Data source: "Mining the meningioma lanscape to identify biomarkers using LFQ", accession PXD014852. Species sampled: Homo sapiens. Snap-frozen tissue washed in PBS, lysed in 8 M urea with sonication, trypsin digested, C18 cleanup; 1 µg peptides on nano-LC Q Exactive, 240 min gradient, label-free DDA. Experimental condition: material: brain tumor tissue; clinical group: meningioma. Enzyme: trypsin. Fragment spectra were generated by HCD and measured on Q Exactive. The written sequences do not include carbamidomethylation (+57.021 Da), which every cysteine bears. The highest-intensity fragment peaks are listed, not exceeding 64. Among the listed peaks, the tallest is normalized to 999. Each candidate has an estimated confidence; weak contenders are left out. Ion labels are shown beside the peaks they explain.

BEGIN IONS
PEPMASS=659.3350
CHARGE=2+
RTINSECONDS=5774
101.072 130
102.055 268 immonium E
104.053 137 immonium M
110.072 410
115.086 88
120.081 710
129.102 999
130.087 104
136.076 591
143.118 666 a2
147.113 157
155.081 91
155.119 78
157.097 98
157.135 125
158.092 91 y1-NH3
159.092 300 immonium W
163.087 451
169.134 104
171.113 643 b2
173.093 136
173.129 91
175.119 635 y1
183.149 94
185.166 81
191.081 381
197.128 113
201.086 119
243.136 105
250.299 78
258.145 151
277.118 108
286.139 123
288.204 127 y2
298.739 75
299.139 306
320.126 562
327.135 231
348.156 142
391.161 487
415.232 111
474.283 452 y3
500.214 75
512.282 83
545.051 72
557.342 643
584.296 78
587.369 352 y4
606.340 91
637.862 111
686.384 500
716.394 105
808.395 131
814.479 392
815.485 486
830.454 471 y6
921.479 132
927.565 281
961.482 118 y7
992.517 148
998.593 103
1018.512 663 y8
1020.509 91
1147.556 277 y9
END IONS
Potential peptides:
#1 VAEGMNEIWLR, 0.99
PTMs: none
Formula: C58H92N16O17S
Precursor error: +0.6 ppm
Intensity explained: 32%
Bond coverage: 8 of 10
Source protein: Fermitin family homolog 2 (FERMT2, Q96AC1)
Taxon: Homo sapiens
Observed mass: 1316.655 Da